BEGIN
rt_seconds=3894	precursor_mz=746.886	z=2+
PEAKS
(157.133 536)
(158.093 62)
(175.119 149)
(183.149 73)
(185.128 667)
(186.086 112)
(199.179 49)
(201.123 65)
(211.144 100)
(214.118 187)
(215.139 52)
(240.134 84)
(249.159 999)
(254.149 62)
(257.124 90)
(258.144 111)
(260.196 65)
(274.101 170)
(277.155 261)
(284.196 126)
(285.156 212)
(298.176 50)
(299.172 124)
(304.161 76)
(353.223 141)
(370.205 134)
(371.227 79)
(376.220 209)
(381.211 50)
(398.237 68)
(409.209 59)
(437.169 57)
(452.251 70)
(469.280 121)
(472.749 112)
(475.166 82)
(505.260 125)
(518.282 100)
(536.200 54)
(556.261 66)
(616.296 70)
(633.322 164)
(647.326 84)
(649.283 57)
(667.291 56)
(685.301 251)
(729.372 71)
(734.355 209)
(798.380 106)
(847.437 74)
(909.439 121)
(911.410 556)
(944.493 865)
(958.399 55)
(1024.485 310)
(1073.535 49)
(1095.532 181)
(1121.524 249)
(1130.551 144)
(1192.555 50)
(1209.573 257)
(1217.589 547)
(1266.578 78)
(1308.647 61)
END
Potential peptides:
#1 ALVNAIYDQETQK: 99%
Intensity explained: 39% | Bond coverage: 8 of 12 | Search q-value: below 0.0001 | Species: Cupriavidus metallidurans
Labelled peaks:
y3 376.22
y4 505.26
y5 633.32
y7 911.41
y8 1024.49
y9 1095.53
y10 1209.57
y11 1308.65
b2 185.13
b3 284.20
b4 398.24
b5 469.28
y2-NH3 258.14
y5-NH3 616.30
y10-NH3 1192.56
b4-NH3 381.21
b5-NH3 452.25
a2 157.13
int. VNA 285.16
int. NAI 299.17
int. YDQE 536.20
Apparently also in the isolation window: YLSGEPLSEEEIK/2 at m/z 747.37, with y2 260.20, b2 277.16, y4 518.28, y5 647.33, y6 734.36, y7 847.44, y8 944.49, y9 1073.54, y10 1130.55, y11 1217.59

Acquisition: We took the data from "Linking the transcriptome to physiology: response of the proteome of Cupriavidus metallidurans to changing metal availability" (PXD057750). Species sampled: Cupriavidus metallidurans CH34. Proteins were digested with trypsin. Note that the data were acquired on Orbitrap Exploris 480 with HCD fragmentation.